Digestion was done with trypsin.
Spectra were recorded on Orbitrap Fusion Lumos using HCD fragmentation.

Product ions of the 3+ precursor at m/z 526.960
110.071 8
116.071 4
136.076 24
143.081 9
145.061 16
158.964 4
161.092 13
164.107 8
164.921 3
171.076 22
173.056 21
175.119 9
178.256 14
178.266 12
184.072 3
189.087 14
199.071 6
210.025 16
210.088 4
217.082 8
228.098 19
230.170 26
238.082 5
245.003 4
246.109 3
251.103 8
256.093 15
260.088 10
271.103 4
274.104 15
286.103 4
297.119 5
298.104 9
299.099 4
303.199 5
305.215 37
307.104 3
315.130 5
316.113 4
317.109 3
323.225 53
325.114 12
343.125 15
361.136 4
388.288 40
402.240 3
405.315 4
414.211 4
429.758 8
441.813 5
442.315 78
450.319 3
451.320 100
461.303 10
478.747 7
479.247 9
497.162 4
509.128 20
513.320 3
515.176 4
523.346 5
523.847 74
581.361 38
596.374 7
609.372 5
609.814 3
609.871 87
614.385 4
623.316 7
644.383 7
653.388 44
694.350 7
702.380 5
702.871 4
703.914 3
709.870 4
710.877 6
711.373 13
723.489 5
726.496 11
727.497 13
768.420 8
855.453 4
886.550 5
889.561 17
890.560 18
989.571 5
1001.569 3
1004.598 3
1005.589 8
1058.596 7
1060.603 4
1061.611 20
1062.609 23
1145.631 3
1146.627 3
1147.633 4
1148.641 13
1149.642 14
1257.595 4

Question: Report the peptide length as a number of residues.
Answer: A total of 9 residues.

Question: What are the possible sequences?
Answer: GDTSGDYK[+304.2071]K[+304.2071] (prob. 99%)

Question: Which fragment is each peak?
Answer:
ion	m/z
y1	451.320
y2++	442.315
y3++	523.847
y4++	581.361
y5++	609.871
y6++	653.388
y7++	703.914
b2	173.056
b3	274.104
b4	361.136
y6-H2O++	644.383
b3-H2O	256.093
b4-H2O	343.125
b6-H2O	515.176
a2	145.061
a3	246.109
internal TS-CO	161.092
internal TS-H2O	171.076
internal TS	189.087
internal DT-H2O	199.071
internal DT	217.082
internal SGD	260.088
internal YK[+304.2071]	596.374
internal GDYK[+304.2071]	768.420
imm. Y	136.076
whole tag	305.215